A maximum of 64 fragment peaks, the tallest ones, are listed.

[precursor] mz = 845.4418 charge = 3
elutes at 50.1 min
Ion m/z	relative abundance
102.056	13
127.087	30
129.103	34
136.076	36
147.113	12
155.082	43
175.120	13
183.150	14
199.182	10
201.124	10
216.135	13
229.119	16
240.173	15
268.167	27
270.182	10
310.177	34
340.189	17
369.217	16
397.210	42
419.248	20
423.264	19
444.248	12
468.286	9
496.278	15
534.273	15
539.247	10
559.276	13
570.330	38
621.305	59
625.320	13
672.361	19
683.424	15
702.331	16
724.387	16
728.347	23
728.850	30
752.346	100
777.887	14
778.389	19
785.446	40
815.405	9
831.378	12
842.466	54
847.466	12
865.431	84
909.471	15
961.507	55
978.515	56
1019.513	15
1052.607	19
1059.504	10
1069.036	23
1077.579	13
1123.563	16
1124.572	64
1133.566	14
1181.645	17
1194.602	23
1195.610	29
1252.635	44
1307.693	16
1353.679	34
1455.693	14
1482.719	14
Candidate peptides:
1) SKEVDLLGPLETGAYDYLFIYK, near certain
PTMs: none
Molecular formula: C120H180N24O36
Error: +1.7 ppm
Intensity explained: 47%
Bonds covered: 17 of 21
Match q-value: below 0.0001
Species: Methanococcus maripaludis
Neutral mass: 2533.304 Da
Labelled peaks: y8 (1124.572); y7 (961.507); b8 (842.466); y10 (1252.635); internal GPLE (397.210); b7 (785.446); y4 (570.330); Y immonium (136.076); y2 (310.177); y1-H2O (129.103); y11 (1353.679); y9 (1195.610); internal LGP (268.167); b21²⁺ (1194.602); b10 (1052.607); b6 (672.361); y3 (423.264); b11 (1181.645); internal PLE (340.189); y5 (683.424); y12 (1482.719); b5 (559.276); b2 (216.135); E immonium (102.056); b4 (444.248); y1 (147.113)

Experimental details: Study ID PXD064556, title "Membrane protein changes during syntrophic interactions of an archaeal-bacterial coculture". Species listed for the study: Nitratidesulfovibrio vulgaris str. Hildenborough and Methanococcus maripaludis S2. Conditions of this sample: material: whole cells; medium: CCMA medium, anaerobic, 37 °C; time: stationary phase. Enzyme used for proteolysis: trypsin. MS instrument: Orbitrap Exploris 480 | fragmentation: HCD.